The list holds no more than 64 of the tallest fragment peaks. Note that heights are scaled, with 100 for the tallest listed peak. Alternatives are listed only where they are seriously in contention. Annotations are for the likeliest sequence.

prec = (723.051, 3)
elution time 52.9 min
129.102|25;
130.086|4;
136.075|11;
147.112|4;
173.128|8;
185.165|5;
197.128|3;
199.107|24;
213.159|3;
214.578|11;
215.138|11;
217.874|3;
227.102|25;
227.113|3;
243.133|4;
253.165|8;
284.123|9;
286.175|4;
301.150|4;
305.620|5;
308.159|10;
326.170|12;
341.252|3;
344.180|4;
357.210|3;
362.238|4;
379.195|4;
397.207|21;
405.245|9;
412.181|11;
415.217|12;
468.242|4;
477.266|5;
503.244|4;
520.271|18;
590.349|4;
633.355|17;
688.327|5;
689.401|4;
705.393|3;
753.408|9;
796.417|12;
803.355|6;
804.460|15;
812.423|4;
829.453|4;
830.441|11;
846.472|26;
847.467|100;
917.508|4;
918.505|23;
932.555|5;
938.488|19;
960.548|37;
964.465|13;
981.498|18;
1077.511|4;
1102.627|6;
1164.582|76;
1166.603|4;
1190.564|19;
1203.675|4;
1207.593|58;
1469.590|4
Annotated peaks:
129.102 y(1)-H2O+
130.086 y(1)-NH3+
136.075 imm(Y)
147.112 y(1)+
185.165 int. VL-CO
199.107 int. PE-CO
213.159 int. VL
227.102 int. PE
284.123 int. PEG
341.252 int. KVL
397.207 int. IPEG
405.245 y(3)+
412.181 int. PEGQ
503.244 y(4)-NH3+
520.271 y(4)+
633.355 y(5)+
688.327 int. PEGQYI
689.401 b(6)+
796.417 y(6)+
829.453 b(8)-H2O+
830.441 b(8)-NH3+
847.467 b(8)+
932.555 a(9)+
938.488 y(17)++
960.548 b(9)+
964.465 y(8)-NH3+
981.498 y(8)+
1190.564 y(10)-NH3+
1207.593 y(10)+
Candidate peptides:
1. YKVLNASAIPEGQYIDSK[+43.0058]K, very likely
Modified residues: carbamylation on K18 | Theoretical neutral mass: 2166.1321 Da | Matched intensity: 61% | Bonds covered: 10 of 18 | Protein match: Myosin-2 (Myh2, G3UW82) | Residues: 729-747

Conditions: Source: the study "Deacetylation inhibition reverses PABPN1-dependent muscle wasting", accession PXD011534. Organism of origin: Mus musculus. Experimental condition: genotype: PABPN1 knockdown (shRNA); extract: acetyl-lysine peptide enrichment. Cleavage enzyme: trypsin. Instrument = Q Exactive.